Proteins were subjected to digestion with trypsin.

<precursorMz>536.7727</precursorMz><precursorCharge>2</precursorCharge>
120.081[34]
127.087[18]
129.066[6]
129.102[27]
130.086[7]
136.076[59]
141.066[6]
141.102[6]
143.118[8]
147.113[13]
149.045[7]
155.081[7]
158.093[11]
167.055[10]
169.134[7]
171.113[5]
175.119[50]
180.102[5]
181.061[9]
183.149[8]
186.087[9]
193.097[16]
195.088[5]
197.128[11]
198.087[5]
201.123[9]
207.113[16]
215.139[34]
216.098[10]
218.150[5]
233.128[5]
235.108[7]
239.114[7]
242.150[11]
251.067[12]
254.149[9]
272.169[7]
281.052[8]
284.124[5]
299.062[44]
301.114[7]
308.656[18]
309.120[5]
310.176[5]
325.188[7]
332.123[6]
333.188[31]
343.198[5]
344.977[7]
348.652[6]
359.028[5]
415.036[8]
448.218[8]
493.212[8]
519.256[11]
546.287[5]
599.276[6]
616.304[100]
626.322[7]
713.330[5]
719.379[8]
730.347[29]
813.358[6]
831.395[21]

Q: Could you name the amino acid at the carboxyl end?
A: R, that is, arginine.

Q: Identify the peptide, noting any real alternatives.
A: AGLTNPADASR
Reliability: 99%

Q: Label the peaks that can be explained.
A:
129.07  b2
158.09  y1-NH3
175.12  y1
242.15  b3
284.12  PAD internal
308.66  y6^2
325.19  b4-H2O
333.19  y3
343.20  b4
448.22  y4
519.26  y5
599.28  y6-NH3
616.30  y6
730.35  y7
831.40  y8